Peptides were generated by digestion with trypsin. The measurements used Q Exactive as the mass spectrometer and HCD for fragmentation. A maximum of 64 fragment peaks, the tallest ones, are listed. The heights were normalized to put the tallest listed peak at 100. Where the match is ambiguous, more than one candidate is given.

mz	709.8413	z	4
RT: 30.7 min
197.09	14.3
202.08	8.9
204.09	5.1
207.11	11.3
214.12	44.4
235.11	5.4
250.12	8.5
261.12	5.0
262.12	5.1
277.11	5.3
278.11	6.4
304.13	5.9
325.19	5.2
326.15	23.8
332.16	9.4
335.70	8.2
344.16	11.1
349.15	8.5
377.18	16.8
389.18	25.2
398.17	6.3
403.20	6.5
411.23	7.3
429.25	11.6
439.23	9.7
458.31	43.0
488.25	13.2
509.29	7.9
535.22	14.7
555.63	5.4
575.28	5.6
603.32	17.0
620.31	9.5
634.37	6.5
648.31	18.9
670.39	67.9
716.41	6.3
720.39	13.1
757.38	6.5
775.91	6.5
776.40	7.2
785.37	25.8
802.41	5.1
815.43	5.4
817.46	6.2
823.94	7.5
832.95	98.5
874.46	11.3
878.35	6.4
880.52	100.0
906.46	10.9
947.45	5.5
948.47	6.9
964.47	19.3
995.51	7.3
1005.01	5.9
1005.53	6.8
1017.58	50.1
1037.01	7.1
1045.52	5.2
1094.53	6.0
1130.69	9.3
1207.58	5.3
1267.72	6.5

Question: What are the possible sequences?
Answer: VNYASNDGGFM(ox)PQGDHIHPIPDAIVR, 0.99

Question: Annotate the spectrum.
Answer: b2-NH3 = 197.09; internal SN = 202.08; internal YA-CO = 207.11; b2 = 214.12; internal YA = 235.11; internal NY-CO = 250.12; internal GGF = 262.12; internal NY = 278.11; y6++ = 335.70; internal NYA = 349.15; b3 = 377.18; internal PQGD = 398.17; y4 = 458.31; y9++ = 509.29; internal PQGDH = 535.22; y15+++ = 555.63; y11++ = 634.37; internal PQGDHI = 648.31; y6 = 670.39; y13++ = 720.39; y14-NH3++ = 775.91; y15-H2O++ = 823.94; y15++ = 832.95; y16-CH4SO++ = 874.46; b9 = 878.35; y8 = 880.52; y16++ = 906.46; y9 = 1017.58; y19++ = 1037.01; y20++ = 1094.53; y11 = 1267.72

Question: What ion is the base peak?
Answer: m/z 880.52, ion y8, the last 8 residues (PIPDAIVR), charge 1+.

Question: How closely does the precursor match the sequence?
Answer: The calculated m/z equals 709.8422; accordingly, the error equals -1.3 ppm.

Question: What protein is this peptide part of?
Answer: Cuticular protein 49Ac, isoform C (Cpr49Ac, Q7JR69), residues 217 to 242.

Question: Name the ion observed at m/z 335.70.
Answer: m/z 335.70 is identified as y6++, representing the last 6 residues (PDAIVR), charge 2+.